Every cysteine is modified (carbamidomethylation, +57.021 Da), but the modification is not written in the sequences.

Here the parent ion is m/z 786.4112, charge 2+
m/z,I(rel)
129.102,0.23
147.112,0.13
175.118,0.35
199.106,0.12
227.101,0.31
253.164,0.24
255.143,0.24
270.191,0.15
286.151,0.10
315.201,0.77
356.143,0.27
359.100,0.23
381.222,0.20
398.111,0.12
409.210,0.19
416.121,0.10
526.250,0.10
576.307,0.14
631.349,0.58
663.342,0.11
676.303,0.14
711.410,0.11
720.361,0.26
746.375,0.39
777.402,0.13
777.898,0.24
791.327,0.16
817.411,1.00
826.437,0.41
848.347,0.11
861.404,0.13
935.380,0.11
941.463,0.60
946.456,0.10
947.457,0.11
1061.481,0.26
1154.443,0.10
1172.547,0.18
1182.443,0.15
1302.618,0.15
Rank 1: LRQIAEDDLSQQR (confidence 99%)
Chemical formula: C64H110N22O24 | Monoisotopic mass: 1570.8063 Da | Error: +1.0 ppm | Matched intensity: 42% | Bonds covered: 6 of 12 | Protein match: Plectin b (LOC115567390, A0A671WSJ2) | Species: Sparus aurata | Residues whose order the peaks leave open: L1-R2, Q3-I4, A5-E6, L9-Q12
Fragment assignments:
ion	m/z
y1+	175.118
b2-NH3+	253.164
b2+	270.191
y2-NH3+	286.151
b3-NH3+	381.222
y5+	631.349
b6+	711.410
y6+	746.375
prec-H2O++	777.402
prec-NH3++	777.898
b7+	826.437
y7+	861.404
b8+	941.463
y9+	1061.481
y11+	1302.618

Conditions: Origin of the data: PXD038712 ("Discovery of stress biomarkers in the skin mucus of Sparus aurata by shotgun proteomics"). Species sampled: Sparus aurata. Conditions of this sample: material: skin mucus; treatment: hypoxia. enzyme=trypsin. Recorded on Q Exactive.